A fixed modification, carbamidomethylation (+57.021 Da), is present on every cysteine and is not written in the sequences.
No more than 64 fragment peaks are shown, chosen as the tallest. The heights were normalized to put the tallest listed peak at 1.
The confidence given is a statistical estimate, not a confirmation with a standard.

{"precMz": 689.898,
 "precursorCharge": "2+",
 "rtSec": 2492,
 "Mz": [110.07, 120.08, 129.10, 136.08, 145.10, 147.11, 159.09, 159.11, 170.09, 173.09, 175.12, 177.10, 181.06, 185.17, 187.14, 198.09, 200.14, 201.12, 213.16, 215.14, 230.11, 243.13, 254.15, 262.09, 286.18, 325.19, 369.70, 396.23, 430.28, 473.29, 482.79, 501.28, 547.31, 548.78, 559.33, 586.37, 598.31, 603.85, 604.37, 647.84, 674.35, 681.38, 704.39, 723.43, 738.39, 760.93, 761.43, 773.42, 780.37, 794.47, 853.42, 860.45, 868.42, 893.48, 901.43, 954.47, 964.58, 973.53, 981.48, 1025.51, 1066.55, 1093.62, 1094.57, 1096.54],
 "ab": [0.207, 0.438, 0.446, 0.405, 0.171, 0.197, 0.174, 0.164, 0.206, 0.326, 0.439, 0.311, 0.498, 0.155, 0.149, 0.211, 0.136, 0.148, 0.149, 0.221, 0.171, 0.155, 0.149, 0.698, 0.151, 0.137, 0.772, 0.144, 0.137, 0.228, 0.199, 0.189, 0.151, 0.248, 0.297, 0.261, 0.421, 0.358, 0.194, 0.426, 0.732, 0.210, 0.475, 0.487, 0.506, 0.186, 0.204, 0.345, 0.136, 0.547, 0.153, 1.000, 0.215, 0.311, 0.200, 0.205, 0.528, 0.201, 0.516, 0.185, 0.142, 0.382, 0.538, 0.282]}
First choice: no confident match
Precursor neutral mass: 1377.781 Da

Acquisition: The digestion used trypsin. Fragmentation was carried out by HCD, with Orbitrap Fusion Lumos as the instrument.